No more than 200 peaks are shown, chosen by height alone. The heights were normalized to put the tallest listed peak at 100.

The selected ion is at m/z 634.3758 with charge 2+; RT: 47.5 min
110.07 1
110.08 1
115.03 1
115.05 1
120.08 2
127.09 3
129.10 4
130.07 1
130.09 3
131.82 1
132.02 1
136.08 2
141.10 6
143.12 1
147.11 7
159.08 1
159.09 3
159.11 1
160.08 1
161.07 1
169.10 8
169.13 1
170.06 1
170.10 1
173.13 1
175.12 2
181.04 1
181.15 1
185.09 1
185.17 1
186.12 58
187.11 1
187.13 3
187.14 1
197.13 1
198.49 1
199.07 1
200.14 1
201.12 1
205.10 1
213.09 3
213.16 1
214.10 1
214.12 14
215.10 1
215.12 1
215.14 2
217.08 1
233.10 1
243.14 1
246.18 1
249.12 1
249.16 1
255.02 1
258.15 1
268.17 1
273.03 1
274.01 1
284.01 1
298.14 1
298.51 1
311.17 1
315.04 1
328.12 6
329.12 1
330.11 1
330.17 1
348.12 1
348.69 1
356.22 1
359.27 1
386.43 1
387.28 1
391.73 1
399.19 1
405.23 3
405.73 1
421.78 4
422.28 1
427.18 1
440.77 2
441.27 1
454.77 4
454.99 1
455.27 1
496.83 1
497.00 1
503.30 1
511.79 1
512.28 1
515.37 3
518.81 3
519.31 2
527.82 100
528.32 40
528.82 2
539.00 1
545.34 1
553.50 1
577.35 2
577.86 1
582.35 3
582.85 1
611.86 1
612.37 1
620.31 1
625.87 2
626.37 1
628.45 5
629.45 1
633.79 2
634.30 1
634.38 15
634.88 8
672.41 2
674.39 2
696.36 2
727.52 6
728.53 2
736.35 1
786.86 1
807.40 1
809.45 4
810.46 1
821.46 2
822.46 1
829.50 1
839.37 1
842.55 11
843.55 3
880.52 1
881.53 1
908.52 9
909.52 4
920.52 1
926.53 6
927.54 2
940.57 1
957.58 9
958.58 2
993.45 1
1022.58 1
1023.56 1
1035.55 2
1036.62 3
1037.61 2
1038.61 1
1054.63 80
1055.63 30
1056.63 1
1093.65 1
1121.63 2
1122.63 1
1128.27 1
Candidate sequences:
#1 NVPDDVLRLVK [confident]
Molecular formula: C56H98N16O17
Explained intensity: 79%
Protein match: Dipeptidase 1 (DPEP1, P16444)
Residues: 247-257
Precursor neutral mass: 1266.737 Da
Residues whose order the peaks leave open: none
Peak annotations:
| m/z | ion |
|---|---|
| 129.10 | y1-H2O+ |
| 130.09 | y1-NH3+ |
| 147.11 | y1+ |
| 169.13 | internal-VP-CO |
| 185.09 | internal-PD-CO |
| 185.17 | internal-VL-CO |
| 186.12 | a2+ |
| 187.11 | internal-DV-CO |
| 187.13 | a2+ iso1 |
| 197.13 | internal-VP |
| 213.09 | internal-PD |
| 213.16 | internal-VL |
| 214.12 | b2+ |
| 215.10 | internal-DV |
| 215.12 | b2+ iso1 |
| 246.18 | y2+ |
| 311.17 | b3+ |
| 328.12 | internal-PDD |
| 329.12 | internal-PDD iso1 |
| 359.27 | y3+ |
| 421.78 | y7++ |
| 422.28 | y7++ iso1 |
| 427.18 | internal-VPDD |
| 511.79 | b9++ |
| 515.37 | y4+ |
| 518.81 | y9-H2O++ |
| 527.82 | y9++ |
| 528.32 | y9++ iso1 |
| 528.82 | y9++ iso2 |
| 577.35 | y10++ |
| 577.86 | y10++ iso1 |
| 625.87 | precursor-NH3++ |
| 626.37 | precursor-NH3++ iso1 |
| 628.45 | y5+ |
| 629.45 | y5+ iso1 |
| 634.38 | precursor++ |
| 634.88 | precursor++ iso1 |
| 727.52 | y6+ |
| 728.53 | y6+ iso1 |
| 736.35 | b7-NH3+ |
| 842.55 | y7+ |
| 843.55 | y7+ iso1 |
| 957.58 | y8+ |
| 958.58 | y8+ iso1 |
| 1036.62 | y9-H2O+ |
| 1037.61 | y9-NH3+ |
| 1038.61 | y9-NH3+ iso1 |
| 1054.63 | y9+ |
| 1055.63 | y9+ iso1 |
| 1056.63 | y9+ iso2 |
| 1121.63 | b10+ |
| 1122.63 | b10+ iso1 |

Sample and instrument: Sampled organism(s): Homo sapiens. Protein digestion was performed with trypsin. Fragmentation was done with HCD.